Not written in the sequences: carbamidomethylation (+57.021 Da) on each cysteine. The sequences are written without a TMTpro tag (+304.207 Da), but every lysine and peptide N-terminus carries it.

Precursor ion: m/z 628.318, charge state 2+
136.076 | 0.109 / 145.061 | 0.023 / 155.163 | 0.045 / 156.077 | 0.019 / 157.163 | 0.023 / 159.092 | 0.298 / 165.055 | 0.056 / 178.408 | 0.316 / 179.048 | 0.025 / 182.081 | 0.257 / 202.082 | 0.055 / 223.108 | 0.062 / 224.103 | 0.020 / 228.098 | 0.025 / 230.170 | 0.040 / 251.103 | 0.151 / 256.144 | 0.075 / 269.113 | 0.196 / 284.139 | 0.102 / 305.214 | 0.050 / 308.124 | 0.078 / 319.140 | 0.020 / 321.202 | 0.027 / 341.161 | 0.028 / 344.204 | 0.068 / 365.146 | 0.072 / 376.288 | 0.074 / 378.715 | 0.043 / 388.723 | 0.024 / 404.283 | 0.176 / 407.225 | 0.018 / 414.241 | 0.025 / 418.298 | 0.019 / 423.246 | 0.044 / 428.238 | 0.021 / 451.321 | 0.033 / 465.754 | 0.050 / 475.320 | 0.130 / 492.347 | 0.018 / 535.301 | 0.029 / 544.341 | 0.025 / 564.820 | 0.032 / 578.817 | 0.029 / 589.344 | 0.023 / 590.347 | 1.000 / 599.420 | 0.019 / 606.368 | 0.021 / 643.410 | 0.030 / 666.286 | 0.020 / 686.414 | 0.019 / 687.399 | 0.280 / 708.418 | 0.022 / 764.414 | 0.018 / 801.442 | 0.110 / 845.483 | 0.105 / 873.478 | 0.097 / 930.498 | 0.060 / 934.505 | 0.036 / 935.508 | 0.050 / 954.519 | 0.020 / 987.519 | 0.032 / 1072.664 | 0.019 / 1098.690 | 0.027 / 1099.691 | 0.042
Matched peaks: 182.081 = y(1), 269.113 = y(2), 666.286 = y(6), 404.283 = b(1), 475.320 = b(2), 590.347 = b(3), 687.399 = b(4), 873.478 = b(5), 930.498 = b(6), 987.519 = b(7), 251.103 = y(2)-18, 308.124 = y(3)-18, 365.146 = y(4)-18, 376.288 = a(1), 845.483 = a(5), 145.061 = internal GS, 202.082 = internal GGS, 256.144 = internal PW-28, 284.139 = internal PW, 341.161 = internal PWG, 136.076 = imm(Y), 159.092 = imm(W), 305.214 = cleaved tag
Potential peptides:
1) VADPWGGSY 0.99
PTMs: only the fixed ones
Monoisotopic mass: 1254.6205 Da
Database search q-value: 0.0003
From protein: Methylmalonyl-CoA mutase, mitochondrial (MMUT, P22033)
Protein positions: 421-429
Organism: Homo sapiens
Peptide ends: one end was not made by the enzyme

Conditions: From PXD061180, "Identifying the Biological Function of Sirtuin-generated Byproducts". Species sampled: Homo sapiens. Experimental condition: strain: HCT116; material: cell lysate; extract: soluble fraction after 48-58 °C heat gradient; multiplexed treatments: water control, O-acetyl-ADP-ribose, ADP-ribose, nicotinamide, NAD, AMP (1 mM each). Proteins were subjected to digestion with trypsin. Which instrument and fragmentation? Orbitrap Fusion Lumos and HCD.